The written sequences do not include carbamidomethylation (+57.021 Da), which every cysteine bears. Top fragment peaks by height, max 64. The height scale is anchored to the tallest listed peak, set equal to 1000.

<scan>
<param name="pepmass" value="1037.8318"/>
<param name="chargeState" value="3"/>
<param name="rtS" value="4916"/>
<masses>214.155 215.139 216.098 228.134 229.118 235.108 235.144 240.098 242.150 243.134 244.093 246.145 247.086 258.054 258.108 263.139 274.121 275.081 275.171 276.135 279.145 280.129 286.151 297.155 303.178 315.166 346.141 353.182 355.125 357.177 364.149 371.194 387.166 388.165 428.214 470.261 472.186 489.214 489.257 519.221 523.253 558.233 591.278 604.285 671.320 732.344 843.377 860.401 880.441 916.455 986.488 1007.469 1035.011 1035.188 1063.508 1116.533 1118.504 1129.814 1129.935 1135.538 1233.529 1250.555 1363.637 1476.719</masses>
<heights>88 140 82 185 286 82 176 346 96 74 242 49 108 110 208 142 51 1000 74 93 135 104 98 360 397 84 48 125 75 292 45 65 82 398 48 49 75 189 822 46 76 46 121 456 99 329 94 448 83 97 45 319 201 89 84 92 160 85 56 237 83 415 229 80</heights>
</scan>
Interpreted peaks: y_2 +QR (303.178) | y_3 +W (489.257) | y_4 +D (604.285) | y_5 +Q (732.344) | y_6 +Q (860.401) | y_7 +F (1007.469) | y_9 +DQ (1250.555) | y_10 +I (1363.637) | y_11 +L (1476.719) | b_2 +NC (275.081) | b_3 +I (388.165) | b_4 +T (489.214) | b_8 (916.455) | b_10 +EA (1116.533) | y_2-NH3 (286.151) | y_6-NH3 (843.377) | y_8-NH3 (1118.504) | y_9-NH3 (1233.529) | b_2-NH3 (258.054) | b_4-NH3 (472.186) | b_5-H2O (558.233) | b_6-H2O (671.320) | a_2 (247.086) | int. QL-CO (214.155) | int. IT (215.139) | int. DQ-CO (216.098) | int. LN (228.134) | int. VE (229.118) | int. AY (235.108) | int. YV-CO (235.144) | int. EQ-H2O (240.098) | int. QL (242.150) | int. LE (243.134) | int. DQ (244.093) | int. EQ (258.108) | int. YV (263.139) | int. CI (274.121) | int. QF (276.135) | int. SLN-H2O (297.155) | int. SLN (315.166) | int. EAY-H2O (346.141) | int. EQL-H2O (353.182) | int. NLE (357.177) | int. EAY (364.149) | int. EQL (371.194) | int. NLEA (428.214) | int. LNLE (470.261) | int. DQFQ (519.221)
ID: NCITSLNLEAYVEQLIDQFQQDWQR
Confidence: 99%
Mods: only the fixed ones; Monoisotopic mass: 3110.4767 Da; Share of listed intensity explained: 86%; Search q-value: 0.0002; Measured neutral mass: 3110.474 Da

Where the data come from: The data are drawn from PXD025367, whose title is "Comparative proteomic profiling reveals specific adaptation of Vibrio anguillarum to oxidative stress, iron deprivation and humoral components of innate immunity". Cultures in LB with 2% salt (LBs20) at 25°C harvested at several OD600 values or grown in M9va with salmon serum; pellet and secretome separated, bead homogenization, TCA precipitation, trypsin digestion, nanoLC-MS/MS on Ultimate 3000 with Q Exactive. The sample: organism: Vibrio anguillarum. The proteins were cleaved with trypsin. How were the spectra acquired? On Q Exactive, using HCD.